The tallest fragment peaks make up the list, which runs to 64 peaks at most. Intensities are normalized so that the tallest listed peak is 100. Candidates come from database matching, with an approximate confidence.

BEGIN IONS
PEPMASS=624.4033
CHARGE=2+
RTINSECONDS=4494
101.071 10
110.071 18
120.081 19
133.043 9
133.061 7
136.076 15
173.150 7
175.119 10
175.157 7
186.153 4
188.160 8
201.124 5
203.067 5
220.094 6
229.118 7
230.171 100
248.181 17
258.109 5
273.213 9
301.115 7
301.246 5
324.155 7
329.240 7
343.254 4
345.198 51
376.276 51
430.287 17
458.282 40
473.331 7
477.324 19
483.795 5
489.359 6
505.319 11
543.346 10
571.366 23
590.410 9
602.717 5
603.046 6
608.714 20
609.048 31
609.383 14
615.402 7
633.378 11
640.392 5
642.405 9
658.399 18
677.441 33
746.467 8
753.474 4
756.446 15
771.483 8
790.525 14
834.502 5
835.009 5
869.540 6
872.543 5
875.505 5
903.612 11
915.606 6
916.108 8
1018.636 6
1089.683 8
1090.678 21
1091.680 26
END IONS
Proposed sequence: [TMT6plex]-DLISLTK[TMT6plex] (confident, 99%)
Mods: a TMT 6/10/11-plex tag on the N-terminus and a TMT 6/10/11-plex tag on K7
Formula: C51[13C]8H104N10[15N]2O16
Bonds covered: 6 of 6
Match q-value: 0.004
Neutral mass: 1246.792 Da
Order not shown by the fragments: none
Explained peaks: 376.276 = y1, 477.324 = y2, 590.410 = y3, 677.441 = y4, 790.525 = y5, 903.612 = y6, 345.198 = b1, 458.282 = b2, 571.366 = b3, 658.399 = b4, 771.483 = b5, 640.392 = b4-18, 753.474 = b5-18, 430.287 = a2, 615.402 = parent-18^2, 230.171 = tag ion

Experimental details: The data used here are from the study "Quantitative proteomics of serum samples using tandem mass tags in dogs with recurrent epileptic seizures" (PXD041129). The material is from Canis lupus. Conditions of this sample: material: serum. The peptides come from proteins digested with trypsin. MS used: Q Exactive.